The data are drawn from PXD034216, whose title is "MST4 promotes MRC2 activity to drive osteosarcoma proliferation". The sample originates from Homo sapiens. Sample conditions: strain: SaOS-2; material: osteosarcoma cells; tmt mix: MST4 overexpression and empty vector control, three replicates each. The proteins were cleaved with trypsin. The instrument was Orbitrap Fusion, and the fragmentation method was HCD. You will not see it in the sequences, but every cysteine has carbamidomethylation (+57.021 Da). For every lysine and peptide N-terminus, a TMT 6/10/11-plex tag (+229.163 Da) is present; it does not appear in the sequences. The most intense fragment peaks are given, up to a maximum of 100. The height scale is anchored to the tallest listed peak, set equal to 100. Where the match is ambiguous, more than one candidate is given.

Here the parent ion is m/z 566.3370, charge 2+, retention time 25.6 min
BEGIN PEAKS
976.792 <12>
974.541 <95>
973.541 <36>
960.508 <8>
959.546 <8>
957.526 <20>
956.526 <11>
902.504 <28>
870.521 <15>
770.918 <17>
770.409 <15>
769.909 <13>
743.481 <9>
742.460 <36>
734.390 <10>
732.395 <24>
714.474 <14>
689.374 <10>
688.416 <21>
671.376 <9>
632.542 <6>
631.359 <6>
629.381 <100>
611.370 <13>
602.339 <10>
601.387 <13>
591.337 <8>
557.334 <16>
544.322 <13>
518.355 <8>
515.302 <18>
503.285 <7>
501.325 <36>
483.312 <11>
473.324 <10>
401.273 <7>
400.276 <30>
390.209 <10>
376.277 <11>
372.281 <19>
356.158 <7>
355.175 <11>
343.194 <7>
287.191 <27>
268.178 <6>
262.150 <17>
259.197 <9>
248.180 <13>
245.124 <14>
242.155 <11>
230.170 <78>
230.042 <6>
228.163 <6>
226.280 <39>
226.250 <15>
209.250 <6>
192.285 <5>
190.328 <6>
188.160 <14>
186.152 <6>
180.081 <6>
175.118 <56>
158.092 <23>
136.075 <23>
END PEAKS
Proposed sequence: GLTQIQSR
How sure: secure, 99%
Calculated mass: 1130.6611 Da; Precursor error: -1.4 ppm; Share of listed intensity explained: 50%; Bond coverage: 7 of 7; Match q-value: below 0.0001; From protein: Gem-associated protein 4 (GEMIN4, P57678); Species: Homo sapiens; Order taken from the database: none
Matched peaks:
y1-NH3	158.092
y1	175.118
cleaved tag	230.170
y2-NH3	245.124
a1	259.197
y2	262.150
b1	287.191
int(LTQ)	343.194
a2	372.281
y3	390.209
b2	400.276
a3	473.324
b3-H2O	483.312
b3	501.325
y4	503.285
prec-H2O^2	557.334
a4	601.387
b4-H2O	611.370
b4	629.381
y5	631.359
a5	714.474
y6	732.395
b5	742.460
b6	870.521